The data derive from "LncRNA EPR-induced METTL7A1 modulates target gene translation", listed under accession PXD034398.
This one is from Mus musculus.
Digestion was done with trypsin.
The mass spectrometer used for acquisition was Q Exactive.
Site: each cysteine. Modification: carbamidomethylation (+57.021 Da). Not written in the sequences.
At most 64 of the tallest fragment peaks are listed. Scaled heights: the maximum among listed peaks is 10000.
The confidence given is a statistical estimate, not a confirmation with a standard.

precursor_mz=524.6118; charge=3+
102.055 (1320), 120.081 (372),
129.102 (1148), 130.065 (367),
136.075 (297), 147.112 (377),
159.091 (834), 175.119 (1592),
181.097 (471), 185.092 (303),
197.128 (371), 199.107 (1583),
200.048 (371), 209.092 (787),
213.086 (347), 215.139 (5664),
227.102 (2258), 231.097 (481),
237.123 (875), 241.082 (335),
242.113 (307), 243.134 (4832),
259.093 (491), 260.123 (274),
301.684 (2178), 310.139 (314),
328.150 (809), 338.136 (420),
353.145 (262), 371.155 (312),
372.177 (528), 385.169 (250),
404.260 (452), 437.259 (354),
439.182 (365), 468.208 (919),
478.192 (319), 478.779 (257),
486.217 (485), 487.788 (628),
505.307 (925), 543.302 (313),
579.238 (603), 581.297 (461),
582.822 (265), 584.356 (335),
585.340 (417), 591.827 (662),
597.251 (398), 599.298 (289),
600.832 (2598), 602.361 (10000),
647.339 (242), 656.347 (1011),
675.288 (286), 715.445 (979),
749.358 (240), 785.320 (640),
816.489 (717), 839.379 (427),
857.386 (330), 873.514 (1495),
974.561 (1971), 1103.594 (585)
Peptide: LEEPETGTIPTTKR
Probability: 99%
Alternatives: none
Modified residues: none
Molecular formula: C67H114N18O25
Matched intensity: 82%
Backbone bonds with an ion: 11 of 13
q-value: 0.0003
Protein: Isoform 4 of Cytospin-B (Specc1, Q5SXY1-3)
Residues: 8-21
Species: Mus musculus
Precursor neutral mass: 1570.814 Da
Order not shown by the fragments: L1-E2, T12-K13
Labelled peaks: Imm-E 102.055, y1 175.119, int(PT-H2O) 181.097, int(PT) 199.107, int(EP-H2O) 209.092, int(ET-H2O) 213.086, a2 215.139, int(EP) 227.102, int(ET) 231.097, int(EE-H2O) 241.082, int(TGT-H2O) 242.113, b2 243.134, int(EE) 259.093, int(TGT) 260.123, y5^2 301.684, int(PET-H2O) 310.139, int(PET) 328.150, b3 372.177, int(PETG) 385.169, y3 404.260, y8^2 437.259, y9-H2O^2 478.779, int(PETGT) 486.217, y9^2 487.788, y4 505.307, y10-H2O^2 543.302, y5-H2O 584.356, y5-NH3 585.340, y11-H2O^2 591.827, int(PETGTI) 599.298, y11^2 600.832, y5 602.361, y12-H2O^2 656.347, y6 715.445, y7 816.489, b8-H2O 839.379, b8 857.386, y8 873.514, y9 974.561, y10 1103.594